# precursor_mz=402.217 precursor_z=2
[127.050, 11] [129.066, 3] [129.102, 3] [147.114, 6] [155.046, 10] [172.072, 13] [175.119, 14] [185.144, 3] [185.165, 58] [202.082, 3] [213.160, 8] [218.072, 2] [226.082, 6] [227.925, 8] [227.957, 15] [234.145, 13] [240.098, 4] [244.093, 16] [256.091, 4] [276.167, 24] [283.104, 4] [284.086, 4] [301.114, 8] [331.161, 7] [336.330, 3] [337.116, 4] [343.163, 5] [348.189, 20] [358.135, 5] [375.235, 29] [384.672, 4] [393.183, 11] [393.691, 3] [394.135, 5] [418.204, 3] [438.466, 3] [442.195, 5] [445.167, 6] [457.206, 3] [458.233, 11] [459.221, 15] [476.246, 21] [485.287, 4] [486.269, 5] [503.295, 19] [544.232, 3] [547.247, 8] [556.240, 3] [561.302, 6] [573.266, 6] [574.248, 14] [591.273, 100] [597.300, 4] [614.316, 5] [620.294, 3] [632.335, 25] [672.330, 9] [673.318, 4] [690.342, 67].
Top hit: IVDQNSK
Estimated confidence: secure
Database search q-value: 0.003; Protein: Carboxypeptidase E (Cpe, Q00493); Protein's organism: Mus musculus; Measured neutral mass: 802.419 Da
Fragment assignments: 591.273 is y5; 690.342 is y6; 185.165 is a2; 476.246 is y4; 348.189 is y3; 244.093 is int. DQ; 459.221 is y4-NH3; 574.248 is y5-NH3; 234.145 is y2; 458.233 is y4-H2O; 672.330 is y6-H2O; 213.160 is b2; 331.161 is y3-NH3; 445.167 is int. DQNS; 573.266 is y5-H2O; 147.114 is y1; 358.135 is int. DQN; 343.163 is int. VDQ; 673.318 is y6-NH3; 129.102 is y1-H2O; 457.206 is int. VDQN; 202.082 is int. NS

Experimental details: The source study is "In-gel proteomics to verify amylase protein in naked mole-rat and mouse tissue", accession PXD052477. The study's record names Mus musculus and Heterocephalus glaber. Sample conditions: extract: in-gel tryptic digest. Cleavage enzyme: trypsin. Spectra were acquired by HCD fragmentation; the instrument was Orbitrap Exploris 480.